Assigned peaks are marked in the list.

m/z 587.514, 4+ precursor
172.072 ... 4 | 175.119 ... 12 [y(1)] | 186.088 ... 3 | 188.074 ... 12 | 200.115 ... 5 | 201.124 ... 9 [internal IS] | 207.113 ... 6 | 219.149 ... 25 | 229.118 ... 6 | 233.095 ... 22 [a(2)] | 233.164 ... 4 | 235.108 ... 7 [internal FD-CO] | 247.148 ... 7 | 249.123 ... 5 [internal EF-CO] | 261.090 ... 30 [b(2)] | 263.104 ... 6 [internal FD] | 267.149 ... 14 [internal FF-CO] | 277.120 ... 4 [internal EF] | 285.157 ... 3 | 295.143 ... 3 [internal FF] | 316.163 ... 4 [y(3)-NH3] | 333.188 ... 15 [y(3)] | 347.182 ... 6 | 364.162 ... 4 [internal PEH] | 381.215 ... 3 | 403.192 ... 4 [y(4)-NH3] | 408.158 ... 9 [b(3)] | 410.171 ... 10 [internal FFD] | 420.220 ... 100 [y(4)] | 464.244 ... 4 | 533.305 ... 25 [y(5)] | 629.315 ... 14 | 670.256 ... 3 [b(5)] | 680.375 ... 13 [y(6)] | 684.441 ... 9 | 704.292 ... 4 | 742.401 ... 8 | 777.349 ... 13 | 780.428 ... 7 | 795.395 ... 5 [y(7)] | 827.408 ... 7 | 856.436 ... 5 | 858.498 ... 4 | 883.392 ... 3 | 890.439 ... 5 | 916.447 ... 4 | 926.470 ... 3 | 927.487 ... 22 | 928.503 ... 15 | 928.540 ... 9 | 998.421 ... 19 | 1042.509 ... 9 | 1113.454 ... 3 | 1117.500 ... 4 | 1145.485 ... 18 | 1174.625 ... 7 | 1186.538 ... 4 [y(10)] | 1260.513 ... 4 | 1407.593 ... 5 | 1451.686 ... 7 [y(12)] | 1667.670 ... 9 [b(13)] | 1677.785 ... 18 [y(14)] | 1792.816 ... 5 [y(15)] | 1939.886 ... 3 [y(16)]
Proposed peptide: MEFFDPEHKEDFDFISGTR (near certain)
Chemical formula: C106H147N25O34S
Theoretical neutral mass: 2346.0263 Da
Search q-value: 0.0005
Source protein: Uncharacterized protein (NEMVEDRAFT_v1g231946, A7RKZ0)
Organism: Nematostella vectensis
Precursor neutral mass: 2346.027 Da

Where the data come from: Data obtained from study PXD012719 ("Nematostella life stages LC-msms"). Source organism: Nematostella vectensis. Proteolysis was carried out with trypsin. The data come from Q Exactive. These are deconvoluted peaks, so an ion of higher charge, the precursor included, can appear at its 1+ m/z.